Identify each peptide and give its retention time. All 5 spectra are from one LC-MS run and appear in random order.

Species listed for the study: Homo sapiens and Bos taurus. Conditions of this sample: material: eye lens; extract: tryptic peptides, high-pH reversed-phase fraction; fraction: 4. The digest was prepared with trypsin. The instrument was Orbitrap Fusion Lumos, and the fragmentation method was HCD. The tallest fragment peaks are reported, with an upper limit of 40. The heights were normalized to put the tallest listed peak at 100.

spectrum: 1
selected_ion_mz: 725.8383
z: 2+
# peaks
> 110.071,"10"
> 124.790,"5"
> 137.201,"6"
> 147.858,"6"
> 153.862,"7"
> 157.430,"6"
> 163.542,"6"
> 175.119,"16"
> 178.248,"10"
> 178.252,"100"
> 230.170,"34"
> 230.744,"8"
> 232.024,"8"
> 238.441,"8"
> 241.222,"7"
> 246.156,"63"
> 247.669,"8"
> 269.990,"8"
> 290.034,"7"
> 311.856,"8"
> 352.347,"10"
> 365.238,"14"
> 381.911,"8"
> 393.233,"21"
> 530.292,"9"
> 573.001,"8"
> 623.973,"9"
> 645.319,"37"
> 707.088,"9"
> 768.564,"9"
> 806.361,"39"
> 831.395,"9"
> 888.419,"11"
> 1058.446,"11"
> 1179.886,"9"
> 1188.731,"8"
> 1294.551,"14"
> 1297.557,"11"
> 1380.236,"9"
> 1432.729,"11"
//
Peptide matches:
* [TMT6plex]-YHDWGAMDAR: 99%
Fragment ions: imm. H = 110.071, y1 = 175.119, tag ion = 230.170, y2 = 246.156, a1 = 365.238, b1 = 393.233, b2 = 530.292, b3 = 645.319, y7 = 806.361, b4 = 831.395, b5 = 888.419, y9 = 1058.446
Eluted at 47.6 min

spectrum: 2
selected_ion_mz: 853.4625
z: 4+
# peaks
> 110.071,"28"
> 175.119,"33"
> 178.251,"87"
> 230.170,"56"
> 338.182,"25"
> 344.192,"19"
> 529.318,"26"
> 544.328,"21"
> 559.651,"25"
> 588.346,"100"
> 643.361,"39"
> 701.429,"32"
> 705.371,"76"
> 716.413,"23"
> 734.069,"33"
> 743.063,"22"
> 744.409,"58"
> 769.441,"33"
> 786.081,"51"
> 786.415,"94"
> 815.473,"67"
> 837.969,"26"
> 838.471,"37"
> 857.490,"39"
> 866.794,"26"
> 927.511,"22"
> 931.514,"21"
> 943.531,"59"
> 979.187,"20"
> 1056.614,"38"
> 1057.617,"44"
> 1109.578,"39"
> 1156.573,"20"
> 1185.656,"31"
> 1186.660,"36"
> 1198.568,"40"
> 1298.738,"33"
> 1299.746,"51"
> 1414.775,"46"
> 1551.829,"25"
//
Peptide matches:
* [TMT6plex]-GLENTLHDAK[TMT6plex]HWHDIELQNLGAVVSR: 99%
Fragment ions: imm. H = 110.071, y1 = 175.119, tag ion = 230.170, y3-NH3 = 344.192, b3 = 529.318, internal DAK[TMT6plex] = 544.328, y6 = 588.346, b4 = 643.361, y7 = 701.429, a5 = 716.413, b5 = 744.409, b10++ = 769.441, y8 = 815.473, b11++ = 837.969, b11++ iso1 = 838.471, b6 = 857.490, y9 = 943.531, y10 = 1056.614, y10 iso1 = 1057.617, b8 = 1109.578, y11 = 1185.656, y11 iso1 = 1186.660, y12 = 1298.738, y12 iso1 = 1299.746
Eluted at 92.1 min

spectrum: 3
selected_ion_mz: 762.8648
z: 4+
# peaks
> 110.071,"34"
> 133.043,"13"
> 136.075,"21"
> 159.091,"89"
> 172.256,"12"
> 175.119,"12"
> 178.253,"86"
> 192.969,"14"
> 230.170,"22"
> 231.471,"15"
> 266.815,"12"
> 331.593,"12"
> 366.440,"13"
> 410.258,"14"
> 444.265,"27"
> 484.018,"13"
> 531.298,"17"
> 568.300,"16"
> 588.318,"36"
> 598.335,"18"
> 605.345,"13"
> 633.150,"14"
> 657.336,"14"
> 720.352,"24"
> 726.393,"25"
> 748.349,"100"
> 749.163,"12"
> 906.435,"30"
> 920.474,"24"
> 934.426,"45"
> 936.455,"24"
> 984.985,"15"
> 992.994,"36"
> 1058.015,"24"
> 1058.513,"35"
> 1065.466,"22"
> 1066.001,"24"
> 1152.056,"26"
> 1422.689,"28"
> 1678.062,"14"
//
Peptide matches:
* [TMT6plex]-VDSGC[Carbamidomethyl]WMLYERPNYQGHQYFLR: 99%
Fragment ions: imm. H = 110.071, imm. C(cam) = 133.043, imm. Y = 136.075, imm. W = 159.091, y1 = 175.119, tag ion = 230.170, b2 = 444.265, b3 = 531.298, b4 = 588.318, y4 = 598.335, a5 = 720.352, y5 = 726.393, b5 = 748.349, a6 = 906.435, y7 = 920.474, b6 = 934.426, y16++ = 1058.015, y16++ iso1 = 1058.513, b7 = 1065.466, y11 = 1422.689
Eluted at 81.4 min

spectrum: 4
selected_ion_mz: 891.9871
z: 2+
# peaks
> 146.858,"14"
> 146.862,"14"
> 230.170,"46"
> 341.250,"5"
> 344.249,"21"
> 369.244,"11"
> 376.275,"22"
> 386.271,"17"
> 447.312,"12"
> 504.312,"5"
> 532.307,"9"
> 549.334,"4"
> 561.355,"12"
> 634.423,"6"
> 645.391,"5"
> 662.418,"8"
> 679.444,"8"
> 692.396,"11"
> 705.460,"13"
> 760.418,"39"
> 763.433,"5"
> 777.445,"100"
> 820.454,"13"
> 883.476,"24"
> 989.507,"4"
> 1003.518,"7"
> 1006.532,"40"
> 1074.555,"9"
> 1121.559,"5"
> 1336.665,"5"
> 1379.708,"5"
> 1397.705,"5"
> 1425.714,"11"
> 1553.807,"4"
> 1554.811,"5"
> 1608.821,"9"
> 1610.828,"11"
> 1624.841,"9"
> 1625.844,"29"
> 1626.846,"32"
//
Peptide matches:
* [TMT6plex]-RYLDWGAMNAK[TMT6plex]: 99%
Fragment ions: tag ion = 230.170, y1 = 376.275, b1 = 386.271, y2 = 447.312, b2-NH3 = 532.307, b2 = 549.334, y3 = 561.355, a3 = 634.423, b3-NH3 = 645.391, b3 = 662.418, y4 = 692.396, b4-NH3 = 760.418, y5 = 763.433, b4 = 777.445, y6 = 820.454, p-NH3++ = 883.476, y7-NH3 = 989.507, b6-NH3 = 1003.518, y7 = 1006.532, b7-NH3 = 1074.555, y8 = 1121.559, b9 = 1336.665, y10-H2O = 1379.708, y10 = 1397.705
Eluted at 69.2 min

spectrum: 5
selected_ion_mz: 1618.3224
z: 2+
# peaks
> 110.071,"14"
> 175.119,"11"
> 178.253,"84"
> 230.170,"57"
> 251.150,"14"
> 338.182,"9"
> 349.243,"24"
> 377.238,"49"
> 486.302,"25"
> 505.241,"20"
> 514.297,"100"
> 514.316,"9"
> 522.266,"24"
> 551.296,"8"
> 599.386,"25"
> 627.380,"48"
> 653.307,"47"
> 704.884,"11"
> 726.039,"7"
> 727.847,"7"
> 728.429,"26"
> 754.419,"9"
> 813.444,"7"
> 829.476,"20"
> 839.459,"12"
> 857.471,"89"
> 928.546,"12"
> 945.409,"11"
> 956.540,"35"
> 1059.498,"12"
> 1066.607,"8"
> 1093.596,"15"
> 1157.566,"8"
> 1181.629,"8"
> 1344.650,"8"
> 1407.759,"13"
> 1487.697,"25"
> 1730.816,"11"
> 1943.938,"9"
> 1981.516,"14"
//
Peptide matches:
* [TMT6plex]-FHLTEVHSLNVLEGSWVLYEMPSYR: 99%
Fragment ions: imm. H = 110.071, y1 = 175.119, tag ion = 230.170, internal HL = 251.150, y2 = 338.182, a1 = 349.243, b1 = 377.238, a2 = 486.302, y4-NH3 = 505.241, b2 = 514.297, y4 = 522.266, a3 = 599.386, b3 = 627.380, y5 = 653.307, b4 = 728.429, a5 = 829.476, b5-H2O = 839.459, b5 = 857.471, a6 = 928.546, y7 = 945.409, b6 = 956.540, b7 = 1093.596, y9 = 1157.566, b10 = 1407.759, y12 = 1487.697
Eluted at 124.7 min